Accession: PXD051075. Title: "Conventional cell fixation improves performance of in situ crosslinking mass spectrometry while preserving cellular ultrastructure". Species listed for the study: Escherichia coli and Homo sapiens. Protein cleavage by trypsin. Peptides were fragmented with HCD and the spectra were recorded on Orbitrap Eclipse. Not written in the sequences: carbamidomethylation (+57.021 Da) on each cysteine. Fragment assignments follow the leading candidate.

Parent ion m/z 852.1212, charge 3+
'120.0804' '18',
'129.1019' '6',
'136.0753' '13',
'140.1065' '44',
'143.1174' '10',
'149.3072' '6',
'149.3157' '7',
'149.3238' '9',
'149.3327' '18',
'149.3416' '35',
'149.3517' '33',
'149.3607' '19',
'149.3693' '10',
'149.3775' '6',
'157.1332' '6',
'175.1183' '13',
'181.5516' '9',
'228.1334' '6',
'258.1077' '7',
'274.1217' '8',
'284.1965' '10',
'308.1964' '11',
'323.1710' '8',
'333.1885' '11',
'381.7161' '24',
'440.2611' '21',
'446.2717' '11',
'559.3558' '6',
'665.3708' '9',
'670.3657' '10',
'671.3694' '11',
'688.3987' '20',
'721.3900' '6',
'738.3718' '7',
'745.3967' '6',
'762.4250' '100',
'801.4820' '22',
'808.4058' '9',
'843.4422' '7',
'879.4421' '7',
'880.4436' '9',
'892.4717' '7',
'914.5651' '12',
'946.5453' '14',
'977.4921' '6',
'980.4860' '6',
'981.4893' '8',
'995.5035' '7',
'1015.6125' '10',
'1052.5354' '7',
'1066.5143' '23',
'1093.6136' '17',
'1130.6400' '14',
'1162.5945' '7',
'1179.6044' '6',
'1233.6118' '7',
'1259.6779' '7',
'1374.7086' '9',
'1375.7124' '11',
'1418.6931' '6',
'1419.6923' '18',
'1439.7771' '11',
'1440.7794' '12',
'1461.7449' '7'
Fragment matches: 175.1183 is y1 | 440.2611 is y4 | 665.3708 is y6 | 333.1885 is y6(2+) | 762.4250 is y7 | 381.7161 is y7(2+) | 946.5453 is y8 | 1093.6136 is y9 | 1461.7449 is b13 | 745.3967 is y7-NH3 | 308.1964 is int PPL | 323.1710 is int PPQ | 120.0804 is F immonium
Top hit: GEPPLPEEDLSK(prop)LFK(prop)PPQPPAR
How sure: 35%
Close rivals: something else, probability 65%